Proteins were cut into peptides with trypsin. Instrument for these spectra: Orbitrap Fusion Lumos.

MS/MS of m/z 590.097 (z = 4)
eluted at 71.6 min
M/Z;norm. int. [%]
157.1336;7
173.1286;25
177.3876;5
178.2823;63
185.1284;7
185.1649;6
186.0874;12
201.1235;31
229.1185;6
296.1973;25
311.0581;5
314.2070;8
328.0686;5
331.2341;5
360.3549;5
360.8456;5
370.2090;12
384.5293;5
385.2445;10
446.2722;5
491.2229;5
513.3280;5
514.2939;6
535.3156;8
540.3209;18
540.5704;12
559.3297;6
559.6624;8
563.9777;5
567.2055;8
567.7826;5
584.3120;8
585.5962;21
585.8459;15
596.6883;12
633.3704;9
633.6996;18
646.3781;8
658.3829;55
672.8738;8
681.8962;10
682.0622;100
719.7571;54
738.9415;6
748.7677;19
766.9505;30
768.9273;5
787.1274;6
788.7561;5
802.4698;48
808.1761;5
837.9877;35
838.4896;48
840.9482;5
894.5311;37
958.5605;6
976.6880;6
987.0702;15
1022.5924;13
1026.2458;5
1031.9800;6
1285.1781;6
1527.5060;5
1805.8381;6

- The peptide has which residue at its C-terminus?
  Lysine, symbol K.

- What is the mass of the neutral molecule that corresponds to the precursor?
  2356.359 Da. Working: subtract the proton mass 1.00728 from the m/z, then multiply by 4.

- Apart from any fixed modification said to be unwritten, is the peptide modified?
  Modifications to report: none.

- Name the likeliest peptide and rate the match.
  LSIAGQLAAGIAHEIRNPLTAIK
Posterior probability: 99%

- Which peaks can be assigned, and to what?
  internal IA-CO = 157.1336, a2 = 173.1286, internal IA = 185.1284, internal GQ = 186.0874, b2 = 201.1235, b3-H2O = 296.1973, b3 = 314.2070, y3 = 331.2341, internal IAGQ = 370.2090, b4 = 385.2445, y9(2+) = 513.3280, y15(3+) = 535.3156, parent-H2O(4+) = 585.5962, parent-NH3(4+) = 585.8459, y17(3+) = 596.6883, y11(2+) = 646.3781, y19(3+) = 658.3829, y12(2+) = 681.8962, y20(3+) = 682.0622, y21(3+) = 719.7571, y22(3+) = 748.7677, y14(2+) = 766.9505, y15(2+) = 802.4698, y16(2+) = 837.9877, y16(2+) isotope = 838.4896, y17(2+) = 894.5311, y18(2+) = 958.5605, y19(2+) = 987.0702, y20(2+) = 1022.5924